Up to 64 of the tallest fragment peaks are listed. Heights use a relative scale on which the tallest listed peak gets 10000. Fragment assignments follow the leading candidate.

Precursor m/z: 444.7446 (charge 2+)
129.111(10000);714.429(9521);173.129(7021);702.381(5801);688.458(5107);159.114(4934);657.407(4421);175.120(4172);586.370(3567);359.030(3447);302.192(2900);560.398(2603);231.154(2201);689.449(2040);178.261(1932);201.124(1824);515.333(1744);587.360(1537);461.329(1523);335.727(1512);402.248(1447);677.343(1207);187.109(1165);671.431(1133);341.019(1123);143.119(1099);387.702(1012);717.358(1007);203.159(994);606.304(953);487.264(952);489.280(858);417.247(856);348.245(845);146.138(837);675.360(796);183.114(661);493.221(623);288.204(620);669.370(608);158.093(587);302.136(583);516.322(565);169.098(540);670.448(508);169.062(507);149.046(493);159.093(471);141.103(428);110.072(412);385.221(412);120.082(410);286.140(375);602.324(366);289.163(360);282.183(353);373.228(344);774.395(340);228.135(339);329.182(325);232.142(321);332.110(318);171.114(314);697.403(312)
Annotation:
| m/z | ion |
|---|---|
| 158.093 | y1-NH3 |
| 159.114 | a2 |
| 169.098 | b2-H2O |
| 175.120 | y1 |
| 187.109 | b2 |
| 302.136 | b3 |
| 417.247 | y3 |
| 516.322 | y4 |
| 587.360 | y5 |
| 702.381 | y6 |
Candidate: SVDAVLER
Reliability: confident
Modifications: none
Matched intensity: 19%
Bonds covered: 5 of 7
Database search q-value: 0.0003
From protein: Precorrin-6Y C5,15-methyltransferase (Decarboxylating) protein (cobL, Q2JZY7)
Protein's organism: Rhizobium etli
Neutral mass: 887.475 Da
Order not fixed by the main ion series: S1-V2, L6-E7

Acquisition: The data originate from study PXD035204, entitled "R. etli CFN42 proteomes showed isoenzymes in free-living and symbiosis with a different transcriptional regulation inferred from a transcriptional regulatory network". organism=Rhizobium etli CFN 42. The sample: strain: CFN42; material: bacteroids from root nodules; setting: symbiosis with Phaseolus vulgaris; time: 18 days post-inoculation. Digestion enzyme: trypsin. Tandem mass spectra were obtained on LTQ by means of HCD fragmentation.